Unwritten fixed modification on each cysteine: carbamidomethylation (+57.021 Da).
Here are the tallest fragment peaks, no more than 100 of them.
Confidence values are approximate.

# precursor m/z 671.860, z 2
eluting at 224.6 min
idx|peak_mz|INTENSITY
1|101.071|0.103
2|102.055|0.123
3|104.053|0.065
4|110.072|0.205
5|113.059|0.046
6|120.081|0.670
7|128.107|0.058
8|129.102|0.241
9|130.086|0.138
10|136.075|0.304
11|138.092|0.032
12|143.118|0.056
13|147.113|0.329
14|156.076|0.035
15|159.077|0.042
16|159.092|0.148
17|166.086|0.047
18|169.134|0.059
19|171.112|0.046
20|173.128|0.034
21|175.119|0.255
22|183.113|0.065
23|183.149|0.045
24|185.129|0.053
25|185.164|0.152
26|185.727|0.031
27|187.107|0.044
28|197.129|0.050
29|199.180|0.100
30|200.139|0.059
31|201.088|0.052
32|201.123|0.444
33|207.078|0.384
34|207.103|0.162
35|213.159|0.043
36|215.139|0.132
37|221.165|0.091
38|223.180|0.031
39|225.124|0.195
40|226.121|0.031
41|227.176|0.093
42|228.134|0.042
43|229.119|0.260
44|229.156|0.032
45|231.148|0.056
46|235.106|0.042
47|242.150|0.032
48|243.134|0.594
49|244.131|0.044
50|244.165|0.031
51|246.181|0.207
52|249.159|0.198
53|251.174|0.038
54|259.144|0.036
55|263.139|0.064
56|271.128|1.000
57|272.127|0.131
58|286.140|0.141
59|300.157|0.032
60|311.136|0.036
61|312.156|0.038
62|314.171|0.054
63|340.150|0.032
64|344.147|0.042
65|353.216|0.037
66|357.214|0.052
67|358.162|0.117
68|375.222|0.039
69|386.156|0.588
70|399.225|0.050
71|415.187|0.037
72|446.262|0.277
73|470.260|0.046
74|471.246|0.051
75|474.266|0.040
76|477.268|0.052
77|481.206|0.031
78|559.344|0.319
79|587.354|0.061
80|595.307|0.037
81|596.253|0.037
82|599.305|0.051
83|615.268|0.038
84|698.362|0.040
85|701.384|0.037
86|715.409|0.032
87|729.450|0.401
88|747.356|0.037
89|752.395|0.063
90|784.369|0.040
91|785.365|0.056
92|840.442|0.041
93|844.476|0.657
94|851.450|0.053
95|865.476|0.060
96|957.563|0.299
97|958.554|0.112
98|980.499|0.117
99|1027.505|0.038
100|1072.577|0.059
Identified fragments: y1 +K (147.113); y2 +V (246.181); y3 +E (375.222); y4 +A (446.262); y5 +I (559.344); y7 +GI (729.450); y8 +D (844.476); y9 +L (957.563); b2 +[Carbamyl]-DL (272.127); y1-H2O (129.102); y1-NH3 (130.086); y2-NH3 (229.156); y3-H2O (357.214); a2 (244.131); LDG internal (286.140); AEV internal (300.157); IAE internal (314.171); LDGI internal (399.225); imm E (102.055)
Candidate: [Carbamyl]-DLNLDGIIAEVK
Est. probability: 0.99
Chemical formula: C58H99N15O21
Theoretical neutral mass: 1341.7140 Da
Matched intensity: 28%
Bond coverage: 9 of 11
Source protein: Keratin, type II cuticular Hb4 (KRT84, Q9NSB2)
Observed mass: 1341.705 Da
Residues the ladder does not order: D1-L2, G6-I7

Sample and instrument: The sample was prepared from Homo sapiens. Experimental condition: strain: OVISE; material: cultured cells; genotype: ARID1A mutant with tet-inducible wild-type ARID1A; treatment: vehicle (DMSO); time: 96 h; medium: RPMI 1640 with 10% fetal calf serum. Digested with trypsin. Fragmentation: HCD.